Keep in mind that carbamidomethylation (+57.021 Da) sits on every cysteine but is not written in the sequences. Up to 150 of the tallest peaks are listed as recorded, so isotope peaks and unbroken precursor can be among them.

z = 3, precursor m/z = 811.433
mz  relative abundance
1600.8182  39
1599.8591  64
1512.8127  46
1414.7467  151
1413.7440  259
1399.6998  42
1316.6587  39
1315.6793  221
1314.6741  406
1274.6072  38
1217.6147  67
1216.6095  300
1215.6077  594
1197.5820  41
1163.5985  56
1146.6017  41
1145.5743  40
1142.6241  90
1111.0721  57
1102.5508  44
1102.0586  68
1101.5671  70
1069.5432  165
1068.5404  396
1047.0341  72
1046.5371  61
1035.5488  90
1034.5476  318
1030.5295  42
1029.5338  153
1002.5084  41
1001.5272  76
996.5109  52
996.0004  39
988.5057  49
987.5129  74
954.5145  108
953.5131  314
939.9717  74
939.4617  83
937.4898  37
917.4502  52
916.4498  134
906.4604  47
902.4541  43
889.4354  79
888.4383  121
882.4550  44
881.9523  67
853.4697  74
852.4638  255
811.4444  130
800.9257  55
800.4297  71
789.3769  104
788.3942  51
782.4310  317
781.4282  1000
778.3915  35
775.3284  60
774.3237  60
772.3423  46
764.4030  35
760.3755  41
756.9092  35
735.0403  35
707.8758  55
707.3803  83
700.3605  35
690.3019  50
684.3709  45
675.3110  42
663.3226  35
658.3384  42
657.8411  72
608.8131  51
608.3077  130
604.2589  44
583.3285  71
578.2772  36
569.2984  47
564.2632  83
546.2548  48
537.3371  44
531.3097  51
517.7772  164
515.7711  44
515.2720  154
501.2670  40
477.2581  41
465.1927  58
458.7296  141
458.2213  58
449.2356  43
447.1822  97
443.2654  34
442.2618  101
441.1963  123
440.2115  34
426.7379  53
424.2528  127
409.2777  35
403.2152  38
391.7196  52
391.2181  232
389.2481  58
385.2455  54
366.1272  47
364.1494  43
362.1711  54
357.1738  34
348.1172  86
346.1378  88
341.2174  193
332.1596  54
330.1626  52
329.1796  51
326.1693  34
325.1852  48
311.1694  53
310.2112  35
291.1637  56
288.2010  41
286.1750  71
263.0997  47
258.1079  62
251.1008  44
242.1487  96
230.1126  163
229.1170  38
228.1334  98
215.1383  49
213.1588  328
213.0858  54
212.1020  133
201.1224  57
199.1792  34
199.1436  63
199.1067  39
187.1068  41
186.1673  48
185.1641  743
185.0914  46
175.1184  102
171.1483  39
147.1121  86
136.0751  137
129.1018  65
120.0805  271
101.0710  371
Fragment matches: 101.07 immonium Q, 120.08 immonium F, 136.08 immonium Y, 171.15 internal VV-28, 175.12 y1, 185.16 a2, 186.17 a2+i, 187.11 internal SV, 199.11 internal PT, 199.14 internal VV, 201.12 internal LD-28, 212.10 internal QT-18, 213.16 b2, 215.14 internal TL, 228.13 internal VQ, 229.12 internal LD, 230.11 internal QT, 251.10 internal YS, 263.10 internal FD, 286.18 internal SVV, 288.20 y2, 330.16 internal TLD, 341.22 b3, 346.14 internal FDT-18, 348.12 internal DYS-18, 362.17 internal VFD, 364.15 internal FDT, 366.13 internal DYS, 385.25 internal SVVV, 389.25 y3, 391.22 y7^2, 391.72 y7^2+i, 424.25 b4-18, 426.74 y8^2, 442.26 b4, 443.27 b4+i, 449.24 internal YSVV, 458.22 internal QTLD, 465.19 internal DYSV, 477.26 y9^2, 537.34 b5-18, 583.33 y5, 608.31 y11^2, 608.81 y11^2+i, 657.84 y12^2, 658.34 y12^2+i, 684.37 y6, 707.38 y13^2, 707.88 y13^2+i, 756.91 y14^2, 764.40 y7-17, 781.43 y7, 782.43 y7+i, 800.43 y15^2, 800.93 y15^2+i, 852.46 y8, 853.47 y8+i, 881.95 y16^2, 882.46 y16^2+i, 902.45 b8-18, 939.46 y17^2, 939.97 y17^2+i, 953.51 y9, 954.51 y9+i, 1001.53 b9-18, 1002.51 b9-17, 1046.54 y19^2, 1047.03 y19^2+i, 1068.54 y10, 1069.54 y10+i, 1215.61 y11, 1216.61 y11+i, 1314.67 y12, 1315.68 y12+i, 1413.74 y13, 1414.75 y13+i, 1512.81 y14
Sequence: LVQTLDYSVVVFDTAPTGHTLR, 99%
Modified residues: none
Formula: C110H174N28O34
Theoretical neutral mass: 2431.2747 Da
Explained intensity: 68%
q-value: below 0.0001
Taxon: Marchantia polymorpha
Neutral mass: 2431.277 Da
Order not fixed by the main ion series: L1-V2, G18-H19
Probable co-eluting peptide: GAISFNEQIGSLIGSK (2+), giving 147.11 y1, 242.15 b3, 291.16 y3, 329.18 b4, 1217.61 b12

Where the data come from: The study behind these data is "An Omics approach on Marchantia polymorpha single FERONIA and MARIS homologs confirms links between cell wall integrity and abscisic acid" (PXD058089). The sample was prepared from Marchantia polymorpha. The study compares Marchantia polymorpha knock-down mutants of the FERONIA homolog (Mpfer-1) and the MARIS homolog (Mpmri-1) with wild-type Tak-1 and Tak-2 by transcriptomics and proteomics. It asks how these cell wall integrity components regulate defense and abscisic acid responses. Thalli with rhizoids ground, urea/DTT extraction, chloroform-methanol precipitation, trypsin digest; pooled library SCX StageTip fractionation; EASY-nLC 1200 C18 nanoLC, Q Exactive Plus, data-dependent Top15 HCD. Sample conditions: run type: fraction series; material: thallus with rhizoids; pooled conditions: Tak-1, Tak-2, Mpfer-1, Mpmri-1; extract: strong cation exchange fractionation; fraction: SCX fraction 8. Digested with trypsin. Note that the data were acquired on Q Exactive Plus with HCD fragmentation.